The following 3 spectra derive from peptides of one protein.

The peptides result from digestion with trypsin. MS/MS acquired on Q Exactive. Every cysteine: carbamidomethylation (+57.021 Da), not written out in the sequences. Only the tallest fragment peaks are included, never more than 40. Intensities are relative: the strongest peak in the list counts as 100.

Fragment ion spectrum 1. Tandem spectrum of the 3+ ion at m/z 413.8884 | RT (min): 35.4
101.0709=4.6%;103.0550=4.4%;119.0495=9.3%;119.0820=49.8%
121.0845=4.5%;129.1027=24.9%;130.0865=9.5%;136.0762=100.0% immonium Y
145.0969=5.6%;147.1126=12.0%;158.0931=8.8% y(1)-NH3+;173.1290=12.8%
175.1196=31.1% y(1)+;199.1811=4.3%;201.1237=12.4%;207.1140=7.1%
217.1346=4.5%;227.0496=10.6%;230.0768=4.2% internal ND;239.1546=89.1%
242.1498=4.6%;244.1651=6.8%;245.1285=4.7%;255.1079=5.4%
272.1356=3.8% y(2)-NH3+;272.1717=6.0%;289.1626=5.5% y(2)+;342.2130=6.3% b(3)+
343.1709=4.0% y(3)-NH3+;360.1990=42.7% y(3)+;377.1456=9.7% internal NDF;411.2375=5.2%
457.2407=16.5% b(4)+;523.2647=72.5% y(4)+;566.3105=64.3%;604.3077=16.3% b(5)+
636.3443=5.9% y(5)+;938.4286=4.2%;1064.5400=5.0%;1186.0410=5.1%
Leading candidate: KVNDFLYANR (confidence 99%)

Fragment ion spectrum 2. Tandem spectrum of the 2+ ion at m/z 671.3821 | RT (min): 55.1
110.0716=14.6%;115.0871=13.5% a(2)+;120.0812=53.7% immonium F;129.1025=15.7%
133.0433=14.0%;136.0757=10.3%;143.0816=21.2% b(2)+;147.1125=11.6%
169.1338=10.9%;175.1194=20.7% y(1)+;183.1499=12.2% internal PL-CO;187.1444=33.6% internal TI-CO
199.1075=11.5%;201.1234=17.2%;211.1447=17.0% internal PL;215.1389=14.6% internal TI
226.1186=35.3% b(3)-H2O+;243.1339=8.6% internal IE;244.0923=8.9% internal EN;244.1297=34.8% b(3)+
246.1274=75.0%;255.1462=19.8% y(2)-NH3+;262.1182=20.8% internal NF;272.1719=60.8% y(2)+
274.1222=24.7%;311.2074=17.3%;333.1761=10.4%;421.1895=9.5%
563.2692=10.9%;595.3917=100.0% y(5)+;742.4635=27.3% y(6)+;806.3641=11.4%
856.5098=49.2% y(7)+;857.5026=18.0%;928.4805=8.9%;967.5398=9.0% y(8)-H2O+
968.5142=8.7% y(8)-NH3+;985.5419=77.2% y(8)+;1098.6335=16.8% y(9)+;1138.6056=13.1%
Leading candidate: AATIENFPLIPR (confidence 99%)
Looks chimeric with: CLFLGWTEGEK (2+), giving y(1)+ 147.11, b(2)+ 274.12, y(3)+ 333.18, b(3)+ 421.19, y(5)+ 563.27, y(7)+ 806.36

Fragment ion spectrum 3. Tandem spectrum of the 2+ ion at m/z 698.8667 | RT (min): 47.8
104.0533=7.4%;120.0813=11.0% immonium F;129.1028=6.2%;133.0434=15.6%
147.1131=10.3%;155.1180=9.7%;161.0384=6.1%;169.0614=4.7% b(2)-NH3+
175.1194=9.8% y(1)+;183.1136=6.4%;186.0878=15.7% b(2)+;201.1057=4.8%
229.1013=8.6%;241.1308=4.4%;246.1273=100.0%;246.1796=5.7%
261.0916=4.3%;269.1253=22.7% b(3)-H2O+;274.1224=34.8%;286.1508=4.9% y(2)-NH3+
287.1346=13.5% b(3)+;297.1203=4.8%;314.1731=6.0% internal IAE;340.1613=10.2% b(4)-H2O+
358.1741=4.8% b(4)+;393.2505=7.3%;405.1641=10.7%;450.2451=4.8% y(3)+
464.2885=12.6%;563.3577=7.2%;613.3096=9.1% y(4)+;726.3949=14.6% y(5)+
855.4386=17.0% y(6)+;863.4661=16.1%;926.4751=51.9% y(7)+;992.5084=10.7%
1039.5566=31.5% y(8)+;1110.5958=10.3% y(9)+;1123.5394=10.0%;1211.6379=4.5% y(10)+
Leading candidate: ANTAIAEIYFQR (confidence 99%)
Looks chimeric with: CLMEGAGDVAFVK (2+), giving y(1)+ 147.11, y(2)+ 246.18, b(2)+ 274.12, y(3)+ 393.25, b(3)+ 405.16, y(4)+ 464.29, y(5)+ 563.36, y(9)+ 863.47, y(10)+ 992.51

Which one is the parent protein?
TPR protein (TPE_1922, S6A4F4, Treponema pedis).

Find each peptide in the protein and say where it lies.
KVNDFLYANR (14-23), ANTAIAEIYFQR (126-137), AATIENFPLIPR (187-198).

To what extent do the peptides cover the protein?
The protein has 248 residues and they cover 34 of them (14%).